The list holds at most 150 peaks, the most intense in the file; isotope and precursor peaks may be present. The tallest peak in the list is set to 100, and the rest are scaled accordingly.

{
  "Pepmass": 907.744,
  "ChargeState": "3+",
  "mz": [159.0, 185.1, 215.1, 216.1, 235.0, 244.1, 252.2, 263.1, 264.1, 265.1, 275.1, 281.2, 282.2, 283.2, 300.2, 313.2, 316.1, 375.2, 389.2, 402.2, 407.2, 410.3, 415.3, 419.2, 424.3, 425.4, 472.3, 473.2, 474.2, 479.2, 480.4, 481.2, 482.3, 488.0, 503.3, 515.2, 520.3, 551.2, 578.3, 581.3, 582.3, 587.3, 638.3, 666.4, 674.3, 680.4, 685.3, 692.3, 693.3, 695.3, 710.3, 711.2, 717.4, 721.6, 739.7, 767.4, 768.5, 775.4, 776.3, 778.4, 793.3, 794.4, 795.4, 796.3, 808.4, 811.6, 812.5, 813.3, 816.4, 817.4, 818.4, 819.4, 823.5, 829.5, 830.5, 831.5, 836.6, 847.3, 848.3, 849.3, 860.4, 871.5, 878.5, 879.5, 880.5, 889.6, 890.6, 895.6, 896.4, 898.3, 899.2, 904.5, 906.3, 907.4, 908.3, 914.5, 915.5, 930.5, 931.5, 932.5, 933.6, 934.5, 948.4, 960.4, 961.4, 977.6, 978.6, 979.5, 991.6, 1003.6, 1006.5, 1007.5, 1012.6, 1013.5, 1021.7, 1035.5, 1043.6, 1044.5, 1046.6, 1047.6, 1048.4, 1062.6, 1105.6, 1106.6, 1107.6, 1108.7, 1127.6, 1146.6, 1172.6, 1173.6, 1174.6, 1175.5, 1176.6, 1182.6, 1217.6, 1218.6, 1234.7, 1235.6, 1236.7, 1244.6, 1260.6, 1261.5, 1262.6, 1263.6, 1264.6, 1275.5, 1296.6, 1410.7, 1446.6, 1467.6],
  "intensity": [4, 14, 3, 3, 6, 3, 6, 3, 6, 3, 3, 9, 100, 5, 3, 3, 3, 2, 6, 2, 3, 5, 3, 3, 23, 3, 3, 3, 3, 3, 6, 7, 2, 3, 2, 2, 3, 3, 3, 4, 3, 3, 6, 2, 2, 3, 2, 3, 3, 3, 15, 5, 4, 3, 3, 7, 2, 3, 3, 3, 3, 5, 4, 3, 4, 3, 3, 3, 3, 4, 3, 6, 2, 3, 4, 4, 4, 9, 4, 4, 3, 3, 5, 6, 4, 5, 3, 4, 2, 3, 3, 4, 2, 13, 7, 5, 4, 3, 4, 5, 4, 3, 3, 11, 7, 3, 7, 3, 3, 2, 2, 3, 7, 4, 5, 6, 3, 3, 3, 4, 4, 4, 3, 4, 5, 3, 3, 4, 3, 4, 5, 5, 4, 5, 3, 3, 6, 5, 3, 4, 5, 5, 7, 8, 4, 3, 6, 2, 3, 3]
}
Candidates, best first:
  HNNDTQHIWESDSNEFSVIADPR[Label:13C(6)15N(4)]	secure
Modified residues: a heavy SILAC label on R23 | Theoretical neutral mass: 2720.2091 Da | Explained intensity: 33% | Protein's organism: Homo sapiens | Precursor neutral mass: 2720.210 Da | Residues the ladder does not order: H1-N2, N3-D4, T5-Q6, S11-D12, S13-N14, S17-V18, I19-D21
Peak assignments: {"282.2": "y2", "424.3": "b7 2+", "710.3": "b6", "185.1": "y1", "960.4": "b8", "847.3": "b7", "481.2": "b4", "961.4": "b8 isotope", "767.4": "y7", "252.2": "b2", "914.5": "y8", "711.2": "b6 isotope", "1244.6": "y11", "915.5": "y8 isotope", "1146.6": "b9", "581.3": "y5", "848.3": "b7 isotope", "1446.6": "y13", "1275.5": "b10", "1043.6": "y9", "482.3": "b4 isotope", "768.5": "y7 isotope"}

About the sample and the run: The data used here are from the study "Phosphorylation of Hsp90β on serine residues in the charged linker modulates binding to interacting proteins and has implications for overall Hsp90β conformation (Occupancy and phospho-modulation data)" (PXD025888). Sample: Homo sapiens. The peptides were measured on Orbitrap Fusion. MS2 resolution: low (0.5 m/z tolerance).